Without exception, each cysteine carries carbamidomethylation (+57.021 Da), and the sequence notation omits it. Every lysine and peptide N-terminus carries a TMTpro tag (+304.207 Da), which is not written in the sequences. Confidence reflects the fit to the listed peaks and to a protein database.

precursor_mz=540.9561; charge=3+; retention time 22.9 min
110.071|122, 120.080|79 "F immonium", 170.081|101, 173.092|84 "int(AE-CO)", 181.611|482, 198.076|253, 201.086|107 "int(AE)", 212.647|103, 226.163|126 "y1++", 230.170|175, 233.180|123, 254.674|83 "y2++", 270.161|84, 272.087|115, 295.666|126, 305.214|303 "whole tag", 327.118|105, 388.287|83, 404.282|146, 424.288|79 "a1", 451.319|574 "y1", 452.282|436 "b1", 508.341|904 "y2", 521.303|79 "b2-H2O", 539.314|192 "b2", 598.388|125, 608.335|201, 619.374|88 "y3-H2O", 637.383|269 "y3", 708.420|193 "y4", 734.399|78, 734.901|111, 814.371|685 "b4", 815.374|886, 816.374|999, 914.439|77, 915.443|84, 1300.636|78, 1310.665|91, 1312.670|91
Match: FSCDVAEGK (0.99)
PTMs: only the fixed ones | Bond coverage: 7 of 8 | Protein match: Glycogen debranching enzyme (AGL, P35573) | Residues: 257-265

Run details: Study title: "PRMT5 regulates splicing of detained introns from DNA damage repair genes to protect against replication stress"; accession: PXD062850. Sampled organism(s): Homo sapiens. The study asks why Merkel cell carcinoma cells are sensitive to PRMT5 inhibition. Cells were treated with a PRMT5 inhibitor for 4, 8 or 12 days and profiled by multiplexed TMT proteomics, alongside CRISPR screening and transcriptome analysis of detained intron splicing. Conditions of this sample: material: Merkel cell carcinoma cells. Cleavage enzyme: trypsin. MS instrument: Orbitrap Eclipse | fragmentation: HCD.